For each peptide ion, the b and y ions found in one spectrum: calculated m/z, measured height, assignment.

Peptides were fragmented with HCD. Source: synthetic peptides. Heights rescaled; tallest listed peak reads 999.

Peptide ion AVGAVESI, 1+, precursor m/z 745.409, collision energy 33
132.102 / 50 <y1+>
171.113 / 80 <b2+>
219.134 / 120 <y2+>
228.134 / 360 <b3+>
299.171 / 999 <b4+>
348.177 / 80 <y3+>
398.240 / 340 <b5+>
447.245 / 70 <y4+>
527.282 / 220 <b6+>
575.304 / 20 <y6+>
614.314 / 100 <b7+>

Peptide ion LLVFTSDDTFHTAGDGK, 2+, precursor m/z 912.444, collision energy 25
147.113 / 50 <y1+>
204.134 / 290 <y2+>
227.175 / 789 <b2+>
326.244 / 490 <b3+>
376.183 / 150 <y4+>
447.220 / 140 <y5+>
473.312 / 90 <b4+>
548.267 / 220 <y6+>
574.360 / 70 <b5+>
625.768 / 70 <y12++>
676.292 / 150 <y13++>
685.326 / 240 <y7+>
749.826 / 759 <y14++>
776.419 / 80 <b7+>
799.360 / 999 <y15++>
832.395 / 90 <y8+>
855.902 / 230 <y16++>
891.446 / 50 <b8+>
933.442 / 140 <y9+>
1048.469 / 190 <y10+>
1163.496 / 280 <y11+>
1250.528 / 509 <y12+>
1276.621 / 150 <b11+>
1351.576 / 589 <y13+>
1377.668 / 70 <b12+>
1448.706 / 90 <b13+>
1498.645 / 589 <y14+>
1597.713 / 180 <y15+>
1620.754 / 190 <b15+>

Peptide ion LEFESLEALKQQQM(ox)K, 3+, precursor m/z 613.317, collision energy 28
243.134 / 280 <b2+>
294.148 / 20 <y2+>
390.202 / 20 <b3+>
495.774 / 20 <y8++>
550.265 / 20 <y4+>
560.295 / 30 <y9++>
616.837 / 40 <y10++>
660.353 / 220 <y11++>
678.324 / 30 <y5+>
724.874 / 180 <y12++>
798.409 / 999 <y13++>
806.419 / 40 <y6+>
862.930 / 230 <y14++>
919.503 / 30 <y7+>
990.540 / 30 <y8+>
1119.583 / 20 <y9+>

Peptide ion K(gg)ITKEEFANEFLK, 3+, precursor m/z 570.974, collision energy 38
147.113 / 999 <y1+>
204.136 / 110 <y3++>
260.197 / 420 <y2+>
356.229 / 150 <b2+>
407.265 / 280 <y3+>
422.232 / 130 <b6++>
457.277 / 170 <b3+>
495.766 / 60 <b7++>
536.308 / 160 <y4+>
588.306 / 130 <b9++>
627.822 / 80 <y10++>
650.351 / 320 <y5+>
678.346 / 140 <y11++>
714.414 / 80 <b5+>
721.388 / 420 <y6+>
843.457 / 150 <b6+>
868.456 / 210 <y7+>
997.499 / 160 <y8+>
1061.563 / 80 <b8+>
1126.542 / 140 <y9+>

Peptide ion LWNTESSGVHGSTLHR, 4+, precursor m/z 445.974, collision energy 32
156.593 / 30 <y2++>
175.119 / 420 <y1+>
213.135 / 10 <y3++>
269.812 / 30 <y7+++>
300.171 / 360 <b2+>
312.178 / 190 <y2+>
321.842 / 20 <y9+++>
335.685 / 40 <y6++>
350.853 / 30 <y10+++>
379.863 / 20 <y11+++>
404.215 / 979 <y7++>
414.214 / 70 <b3+>
425.262 / 90 <y3+>
453.749 / 80 <y8++>
482.260 / 270 <y9++>
515.261 / 80 <b4+>
525.776 / 410 <y10++>
569.292 / 999 <y11++>
613.342 / 160 <y5+>
633.813 / 300 <y12++>
670.363 / 929 <y6+>
684.337 / 170 <y13++>
731.336 / 10 <b6+>
741.358 / 60 <y14++>
807.422 / 440 <y7+>
906.490 / 20 <y8+>
963.512 / 50 <y9+>
1050.544 / 20 <y10+>
1137.576 / 20 <y11+>

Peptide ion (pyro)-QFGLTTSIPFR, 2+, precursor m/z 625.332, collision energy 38
175.119 / 280 <y1+>
259.108 / 220 <b2+>
316.129 / 40 <b3+>
322.187 / 50 <y2+>
419.240 / 999 <y3+>
429.213 / 100 <b4+>
530.261 / 220 <b5+>
532.324 / 160 <y4+>
619.356 / 430 <y5+>
720.404 / 569 <y6+>
821.452 / 729 <y7+>
831.425 / 20 <b8+>

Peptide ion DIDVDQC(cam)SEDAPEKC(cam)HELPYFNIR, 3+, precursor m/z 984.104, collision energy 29
175.119 / 220 <y1+>
229.118 / 370 <b2+>
344.145 / 999 <b3+>
443.214 / 170 <b4+>
558.241 / 110 <b5+>
738.874 / 130 <y11++>
809.430 / 819 <y6+>
851.922 / 529 <y13++>
887.441 / 589 <y14++>
922.515 / 210 <y7+>
944.954 / 190 <y15++>
1009.475 / 120 <y16++>
1051.557 / 160 <y8+>
1052.991 / 280 <y17++>
1133.007 / 280 <y18++>
1197.036 / 100 <y19++>
1254.550 / 539 <y20++>
1304.084 / 140 <y21++>
1348.647 / 120 <y10+>
1361.597 / 160 <y22++>
1476.742 / 90 <y11+>